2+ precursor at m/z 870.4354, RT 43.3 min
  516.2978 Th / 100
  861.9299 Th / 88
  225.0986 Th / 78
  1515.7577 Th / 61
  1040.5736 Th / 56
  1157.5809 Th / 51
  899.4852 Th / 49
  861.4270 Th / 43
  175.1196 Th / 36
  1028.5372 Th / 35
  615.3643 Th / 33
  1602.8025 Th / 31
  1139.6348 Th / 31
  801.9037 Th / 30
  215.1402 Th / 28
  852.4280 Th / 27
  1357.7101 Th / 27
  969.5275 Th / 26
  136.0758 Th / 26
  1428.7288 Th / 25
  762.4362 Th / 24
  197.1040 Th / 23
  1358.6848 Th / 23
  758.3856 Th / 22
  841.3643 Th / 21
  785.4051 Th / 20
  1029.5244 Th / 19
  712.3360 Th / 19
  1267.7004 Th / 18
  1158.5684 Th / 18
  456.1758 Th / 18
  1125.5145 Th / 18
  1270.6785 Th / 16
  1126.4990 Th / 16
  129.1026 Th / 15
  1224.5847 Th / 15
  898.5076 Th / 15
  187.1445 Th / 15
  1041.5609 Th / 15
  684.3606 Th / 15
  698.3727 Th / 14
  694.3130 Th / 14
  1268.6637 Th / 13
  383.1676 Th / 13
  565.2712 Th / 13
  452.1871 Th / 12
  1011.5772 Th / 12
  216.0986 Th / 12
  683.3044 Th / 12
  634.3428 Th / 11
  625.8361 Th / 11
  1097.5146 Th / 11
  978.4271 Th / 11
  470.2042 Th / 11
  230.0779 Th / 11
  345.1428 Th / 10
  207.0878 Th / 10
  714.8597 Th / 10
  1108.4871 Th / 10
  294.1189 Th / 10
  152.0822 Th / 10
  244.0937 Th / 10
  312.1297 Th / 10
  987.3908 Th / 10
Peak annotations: 175.1196 y1 +R | 516.2978 y4 +PML | 615.3643 y5 +V | 762.4362 y6 +F | 899.4852 y7 +H | 1028.5372 y8 +E | 1157.5809 y9 +E | 1270.6785 y10 +L | 1357.7101 y11 +S | 1428.7288 y12 +A | 714.8597 y12^2+ | 1515.7577 y13 +S | 758.3856 y13^2+ | 1602.8025 y14 +S | 801.9037 y14^2+ | 225.0986 b2 +HS | 312.1297 b3 +S | 383.1676 b4 +A | 470.2042 b5 +S | 712.3360 b7 +LE | 841.3643 b8 +E | 978.4271 b9 +H | 1125.5145 b10 +F | 1224.5847 b11 +V | 207.0878 b2-18 | 294.1189 b3-18 | 452.1871 b5-18 | 565.2712 b6-18 | 694.3130 b7-18 | 197.1040 a2 | 861.4270 p-18^2+ | 861.9299 p-17^2+
Proposed peptide: HSSASLEEHFVPMLR
Posterior probability: 99%
Modifications: none; Chemical formula: C76H118N22O23S; Calculated mass: 1738.8461 Da; Precursor mass error: +5.8 ppm; Matched intensity: 63%; Backbone bonds with an ion: 12 of 14; Precursor neutral mass: 1738.856 Da

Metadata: The enzyme used for digestion was trypsin. These are HCD spectra.